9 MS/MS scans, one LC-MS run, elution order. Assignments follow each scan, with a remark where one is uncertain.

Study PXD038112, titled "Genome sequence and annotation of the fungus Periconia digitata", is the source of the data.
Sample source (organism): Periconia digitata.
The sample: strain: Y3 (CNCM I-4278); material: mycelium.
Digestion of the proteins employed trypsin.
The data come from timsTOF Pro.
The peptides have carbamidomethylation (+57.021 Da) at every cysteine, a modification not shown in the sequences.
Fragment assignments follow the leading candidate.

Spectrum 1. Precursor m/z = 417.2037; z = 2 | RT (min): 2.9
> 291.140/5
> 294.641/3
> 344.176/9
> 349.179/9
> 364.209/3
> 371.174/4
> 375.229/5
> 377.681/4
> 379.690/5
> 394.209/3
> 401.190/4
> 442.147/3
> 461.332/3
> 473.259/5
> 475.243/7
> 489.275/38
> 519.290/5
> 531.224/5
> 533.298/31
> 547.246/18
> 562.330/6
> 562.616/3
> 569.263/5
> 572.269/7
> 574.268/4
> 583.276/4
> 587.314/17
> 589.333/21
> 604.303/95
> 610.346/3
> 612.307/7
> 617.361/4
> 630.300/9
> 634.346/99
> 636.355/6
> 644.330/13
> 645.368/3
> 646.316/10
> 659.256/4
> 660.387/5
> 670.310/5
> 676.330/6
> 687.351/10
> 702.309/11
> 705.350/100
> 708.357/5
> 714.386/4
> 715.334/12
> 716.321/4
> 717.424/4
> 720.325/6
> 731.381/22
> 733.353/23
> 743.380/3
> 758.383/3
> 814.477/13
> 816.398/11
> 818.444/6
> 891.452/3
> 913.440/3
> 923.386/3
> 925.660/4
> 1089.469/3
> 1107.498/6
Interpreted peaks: 375.229 y3+ +LSR; 489.275 y4+ +N; 604.303 y5+ +D; 705.350 y6+ +T; 572.269 b6+; 344.176 y6-H2O++; 758.383 y7-H2O+; 379.690 y7-H2O++
Shortlist:
1. GATDNLSR 0.85

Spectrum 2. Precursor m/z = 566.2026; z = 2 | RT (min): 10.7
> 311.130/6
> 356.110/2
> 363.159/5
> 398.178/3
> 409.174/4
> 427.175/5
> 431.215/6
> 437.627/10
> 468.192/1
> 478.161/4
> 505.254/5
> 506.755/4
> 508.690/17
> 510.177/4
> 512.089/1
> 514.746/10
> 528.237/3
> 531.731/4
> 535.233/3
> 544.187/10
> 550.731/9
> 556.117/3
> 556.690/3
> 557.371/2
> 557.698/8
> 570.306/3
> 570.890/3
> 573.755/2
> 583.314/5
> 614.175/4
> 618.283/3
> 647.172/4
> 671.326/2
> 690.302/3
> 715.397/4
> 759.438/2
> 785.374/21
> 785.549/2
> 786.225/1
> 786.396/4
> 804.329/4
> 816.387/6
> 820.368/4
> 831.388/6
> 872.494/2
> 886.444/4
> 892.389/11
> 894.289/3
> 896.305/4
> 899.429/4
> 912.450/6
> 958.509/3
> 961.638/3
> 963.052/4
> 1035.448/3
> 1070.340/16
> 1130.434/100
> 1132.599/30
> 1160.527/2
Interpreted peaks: no assignments
Shortlist: unidentified

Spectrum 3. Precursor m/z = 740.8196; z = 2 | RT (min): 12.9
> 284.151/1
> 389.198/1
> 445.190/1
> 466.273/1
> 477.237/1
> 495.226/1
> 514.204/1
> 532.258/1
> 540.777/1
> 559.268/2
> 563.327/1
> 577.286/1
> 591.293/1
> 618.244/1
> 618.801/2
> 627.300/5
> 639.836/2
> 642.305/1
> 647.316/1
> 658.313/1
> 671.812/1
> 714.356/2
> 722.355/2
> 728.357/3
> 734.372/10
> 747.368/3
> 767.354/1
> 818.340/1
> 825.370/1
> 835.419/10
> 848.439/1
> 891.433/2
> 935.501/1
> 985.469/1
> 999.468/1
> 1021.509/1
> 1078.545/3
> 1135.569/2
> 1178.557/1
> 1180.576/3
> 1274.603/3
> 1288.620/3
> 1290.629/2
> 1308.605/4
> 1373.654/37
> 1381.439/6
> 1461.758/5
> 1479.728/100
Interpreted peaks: no assignments
Shortlist: none found

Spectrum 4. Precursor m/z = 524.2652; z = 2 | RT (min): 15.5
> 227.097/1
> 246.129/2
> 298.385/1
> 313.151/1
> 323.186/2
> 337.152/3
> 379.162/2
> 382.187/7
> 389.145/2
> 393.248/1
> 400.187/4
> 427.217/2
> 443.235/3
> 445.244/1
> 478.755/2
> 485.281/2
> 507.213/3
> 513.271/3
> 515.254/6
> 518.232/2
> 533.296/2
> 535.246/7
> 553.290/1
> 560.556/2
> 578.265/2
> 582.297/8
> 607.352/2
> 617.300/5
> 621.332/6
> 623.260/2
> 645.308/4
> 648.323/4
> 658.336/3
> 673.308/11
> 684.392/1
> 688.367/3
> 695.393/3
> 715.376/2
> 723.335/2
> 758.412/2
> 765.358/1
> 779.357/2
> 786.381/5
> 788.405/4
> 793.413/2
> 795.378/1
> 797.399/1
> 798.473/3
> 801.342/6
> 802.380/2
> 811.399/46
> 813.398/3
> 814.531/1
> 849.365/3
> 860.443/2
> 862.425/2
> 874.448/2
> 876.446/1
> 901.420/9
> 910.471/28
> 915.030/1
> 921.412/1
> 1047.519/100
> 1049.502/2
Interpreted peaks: 535.246 y4+; 648.323 y5+ +L; 811.399 y6+ +Y; 910.471 y7+ +V; 513.271 b4+; 673.308 b5+ +C; 337.152 b5++; 786.381 b6+ +L; 901.420 b7+ +D; 518.232 y4-NH3+; 382.187 b3-H2O+; 485.281 a4+; 515.254 parent-H2O++; 1047.519 parent+; 389.145 int(CLD)
Shortlist:
1. HVYLCLDK 0.95

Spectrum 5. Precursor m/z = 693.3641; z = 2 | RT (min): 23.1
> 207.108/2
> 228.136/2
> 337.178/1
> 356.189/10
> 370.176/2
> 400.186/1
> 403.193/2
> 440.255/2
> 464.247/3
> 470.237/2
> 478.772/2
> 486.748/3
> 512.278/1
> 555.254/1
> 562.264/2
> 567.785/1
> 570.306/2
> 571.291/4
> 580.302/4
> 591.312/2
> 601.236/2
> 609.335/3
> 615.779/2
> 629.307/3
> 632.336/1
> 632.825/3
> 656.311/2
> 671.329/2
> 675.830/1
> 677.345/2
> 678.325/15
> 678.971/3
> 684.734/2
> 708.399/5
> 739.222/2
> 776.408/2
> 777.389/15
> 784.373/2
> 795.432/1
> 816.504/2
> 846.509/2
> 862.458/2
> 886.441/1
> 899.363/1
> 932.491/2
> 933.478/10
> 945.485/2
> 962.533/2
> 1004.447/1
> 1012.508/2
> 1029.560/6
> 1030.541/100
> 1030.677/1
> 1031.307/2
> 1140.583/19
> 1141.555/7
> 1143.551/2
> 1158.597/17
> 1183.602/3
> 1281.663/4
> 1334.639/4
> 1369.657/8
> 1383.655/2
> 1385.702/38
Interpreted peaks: no assignments
Shortlist: unknown

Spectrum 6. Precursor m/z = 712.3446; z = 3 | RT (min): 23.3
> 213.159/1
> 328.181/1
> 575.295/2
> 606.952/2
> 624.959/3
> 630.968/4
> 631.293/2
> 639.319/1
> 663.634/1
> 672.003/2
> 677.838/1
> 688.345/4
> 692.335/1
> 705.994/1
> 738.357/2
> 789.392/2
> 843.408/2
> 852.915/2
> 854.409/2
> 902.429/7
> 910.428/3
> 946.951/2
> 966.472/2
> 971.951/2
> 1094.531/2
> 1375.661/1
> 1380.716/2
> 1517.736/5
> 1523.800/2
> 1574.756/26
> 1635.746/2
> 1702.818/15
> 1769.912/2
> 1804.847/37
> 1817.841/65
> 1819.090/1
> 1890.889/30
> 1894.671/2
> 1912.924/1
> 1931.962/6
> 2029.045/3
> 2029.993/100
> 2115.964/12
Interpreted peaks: no assignments
Shortlist: unknown

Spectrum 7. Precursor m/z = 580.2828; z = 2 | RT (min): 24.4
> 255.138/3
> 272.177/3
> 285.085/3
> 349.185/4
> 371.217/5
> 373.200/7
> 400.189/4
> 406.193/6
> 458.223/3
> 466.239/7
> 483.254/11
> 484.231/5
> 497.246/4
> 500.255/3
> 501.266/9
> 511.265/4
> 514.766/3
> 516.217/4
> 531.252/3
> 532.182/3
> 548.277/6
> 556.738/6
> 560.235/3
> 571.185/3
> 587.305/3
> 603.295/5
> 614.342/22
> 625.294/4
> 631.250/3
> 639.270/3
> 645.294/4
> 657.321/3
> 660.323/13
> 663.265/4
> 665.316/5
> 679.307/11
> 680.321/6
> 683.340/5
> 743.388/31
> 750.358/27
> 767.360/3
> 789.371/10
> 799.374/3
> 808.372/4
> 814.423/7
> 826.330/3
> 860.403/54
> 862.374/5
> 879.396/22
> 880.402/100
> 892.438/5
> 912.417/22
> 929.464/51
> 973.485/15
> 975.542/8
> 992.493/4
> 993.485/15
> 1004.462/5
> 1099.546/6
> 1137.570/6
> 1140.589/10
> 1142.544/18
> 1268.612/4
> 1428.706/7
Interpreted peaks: 603.295 y5+; 660.323 y6+ +G; 789.371 y7+ +E; 860.403 y8+ +A; 973.485 y9+ +L; 500.255 b4+; 767.360 b7-H2O+; 272.177 a2+
Shortlist:
1. WLAEGDIAER 0.70

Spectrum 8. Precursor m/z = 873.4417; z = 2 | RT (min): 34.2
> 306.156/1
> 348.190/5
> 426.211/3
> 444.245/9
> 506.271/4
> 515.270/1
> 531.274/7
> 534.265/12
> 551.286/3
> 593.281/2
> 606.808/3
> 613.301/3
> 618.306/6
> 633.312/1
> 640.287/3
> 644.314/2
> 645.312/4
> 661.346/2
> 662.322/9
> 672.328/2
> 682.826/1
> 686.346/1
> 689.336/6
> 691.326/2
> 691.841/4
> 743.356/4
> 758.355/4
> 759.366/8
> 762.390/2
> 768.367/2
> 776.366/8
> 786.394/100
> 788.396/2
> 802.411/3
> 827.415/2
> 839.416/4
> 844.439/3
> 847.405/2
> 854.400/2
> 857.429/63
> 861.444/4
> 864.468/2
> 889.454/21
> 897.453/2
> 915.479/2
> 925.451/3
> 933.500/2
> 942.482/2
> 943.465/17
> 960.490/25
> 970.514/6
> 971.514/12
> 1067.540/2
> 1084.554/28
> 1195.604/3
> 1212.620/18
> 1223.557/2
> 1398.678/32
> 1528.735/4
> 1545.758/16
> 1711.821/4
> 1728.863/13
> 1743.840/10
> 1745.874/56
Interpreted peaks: no assignments
Shortlist: no confident match

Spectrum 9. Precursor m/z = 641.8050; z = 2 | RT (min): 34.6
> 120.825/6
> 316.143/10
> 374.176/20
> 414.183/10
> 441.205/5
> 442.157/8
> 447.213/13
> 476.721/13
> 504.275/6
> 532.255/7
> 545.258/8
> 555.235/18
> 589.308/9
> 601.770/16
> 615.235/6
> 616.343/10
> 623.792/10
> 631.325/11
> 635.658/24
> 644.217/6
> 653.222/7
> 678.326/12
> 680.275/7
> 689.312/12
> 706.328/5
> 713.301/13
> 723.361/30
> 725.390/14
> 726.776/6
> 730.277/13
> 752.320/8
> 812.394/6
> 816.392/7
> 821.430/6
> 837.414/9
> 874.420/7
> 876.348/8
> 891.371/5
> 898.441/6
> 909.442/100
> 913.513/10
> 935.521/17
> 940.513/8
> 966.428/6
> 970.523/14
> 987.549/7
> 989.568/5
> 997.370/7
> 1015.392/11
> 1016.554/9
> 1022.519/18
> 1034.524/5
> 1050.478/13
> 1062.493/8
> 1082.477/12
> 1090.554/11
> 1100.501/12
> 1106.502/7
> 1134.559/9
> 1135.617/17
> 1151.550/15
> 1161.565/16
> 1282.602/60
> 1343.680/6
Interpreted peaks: 723.361 y6+; 909.442 y7+ +W; 1022.519 y8+ +I; 374.176 b3+ +MEI; 706.328 y6-NH3+; 1134.559 y9-NH3+
Shortlist:
1. MEIWQDFVSK 0.35